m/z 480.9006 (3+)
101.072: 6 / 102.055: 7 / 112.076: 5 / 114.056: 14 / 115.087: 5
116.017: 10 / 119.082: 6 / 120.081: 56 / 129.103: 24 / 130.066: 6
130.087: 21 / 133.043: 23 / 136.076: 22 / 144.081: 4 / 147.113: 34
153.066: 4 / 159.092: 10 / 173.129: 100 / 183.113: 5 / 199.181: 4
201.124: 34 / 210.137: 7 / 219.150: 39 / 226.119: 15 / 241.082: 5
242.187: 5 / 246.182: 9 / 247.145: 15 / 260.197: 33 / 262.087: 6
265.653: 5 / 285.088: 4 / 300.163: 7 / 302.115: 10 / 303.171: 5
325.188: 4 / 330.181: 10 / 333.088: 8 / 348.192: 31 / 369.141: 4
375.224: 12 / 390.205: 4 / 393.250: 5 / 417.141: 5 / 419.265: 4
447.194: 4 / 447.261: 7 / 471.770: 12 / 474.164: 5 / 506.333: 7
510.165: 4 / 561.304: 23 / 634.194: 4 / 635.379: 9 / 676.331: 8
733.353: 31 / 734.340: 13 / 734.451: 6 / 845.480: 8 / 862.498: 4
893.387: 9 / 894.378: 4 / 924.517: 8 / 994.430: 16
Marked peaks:
m/z 147.113: y_1 +K
m/z 260.197: y_2 +L
m/z 375.224: y_3 +D
m/z 561.304: y_4 +W
m/z 676.331: y_5 +D
m/z 733.353: y_6 +G
m/z 893.387: y_7 +C[+57.0215]
m/z 447.194: y_7^2
m/z 994.430: y_8 +T
m/z 201.124: b_2 +SI
m/z 348.192: b_3 +F
m/z 447.261: b_4 +V
m/z 129.103: y_1-18
m/z 130.087: y_1-17
m/z 242.187: y_2-18
m/z 183.113: b_2-18
m/z 330.181: b_3-18
m/z 173.129: a_2
m/z 419.265: a_4
m/z 219.150: int(FV-28)
m/z 247.145: int(FV)
m/z 262.087: int(TC[+57.0215])
m/z 302.115: int(DW)
m/z 333.088: int(C[+57.0215]GD)
m/z 417.141: int(DWD)
m/z 474.164: int(GDWD)
m/z 120.081: immonium F
m/z 133.043: immonium C(cam)
m/z 159.092: immonium W
Peptide call: SIFVTC[+57.0215]GDWDLK (99%)
PTMs: carbamidomethylation on C6 | Molecular formula: C65H97N15O20S | Monoisotopic mass: 1439.6755 Da | Share of listed intensity explained: 70% | Bonds covered: 10 of 11 | Observed mass: 1439.680 Da | Residues whose order the peaks leave open: S1-I2

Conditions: The sample originates from Homo sapiens. Recorded for this sample: material: colorectal tissue, microdissected cells (FFPE); clinical group: adenoma. The digest was prepared with trypsin. Precursors were fragmented using HCD.